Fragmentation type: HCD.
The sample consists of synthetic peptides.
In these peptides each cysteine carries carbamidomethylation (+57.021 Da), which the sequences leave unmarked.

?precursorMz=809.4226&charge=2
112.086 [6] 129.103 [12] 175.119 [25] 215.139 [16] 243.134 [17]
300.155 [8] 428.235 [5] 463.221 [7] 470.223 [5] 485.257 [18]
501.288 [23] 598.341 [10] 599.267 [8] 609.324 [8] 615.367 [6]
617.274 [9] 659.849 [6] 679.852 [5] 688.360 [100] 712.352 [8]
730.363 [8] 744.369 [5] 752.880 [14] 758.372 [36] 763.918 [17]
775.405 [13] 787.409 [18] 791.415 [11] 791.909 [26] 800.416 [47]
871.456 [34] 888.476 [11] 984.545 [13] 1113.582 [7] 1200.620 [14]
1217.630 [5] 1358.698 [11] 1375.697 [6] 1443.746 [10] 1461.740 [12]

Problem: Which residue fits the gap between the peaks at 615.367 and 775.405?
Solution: Spacing 160.038 -> cysteine (C) with carbamidomethylation, residue mass 160.031.

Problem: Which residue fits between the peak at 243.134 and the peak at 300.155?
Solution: The residue matching the gap of 57.021 is glycine (G), residue mass 57.021.

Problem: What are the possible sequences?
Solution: LEGTSEIICLGGGRR [almost certain, 99%]

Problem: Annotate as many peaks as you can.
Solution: 112.086 [imm R-NH3], 175.119 [y1], 215.139 [a2], 243.134 [b2], 300.155 [b3], 428.235 [y4-NH3], 470.223 [b5-H2O], 485.257 [y5-NH3], 501.288 [y9(2+)], 598.341 [y6-NH3], 599.267 [b6-H2O], 609.324 [y11(2+)], 615.367 [y6], 617.274 [b6], 659.849 [y12(2+)], 679.852 [y13-NH3(2+)], 688.360 [y13(2+)], 712.352 [b7-H2O], 730.363 [b7], 744.369 [y14-NH3(2+)], 752.880 [y14(2+)], 758.372 [y7-NH3], 775.405 [y7], 800.416 [parent-H2O(2+)], 871.456 [y8-NH3], 888.476 [y8], 984.545 [y9-NH3], 1113.582 [y10-NH3], 1200.620 [y11-NH3], 1217.630 [y11], 1358.698 [y13-NH3], 1375.697 [y13]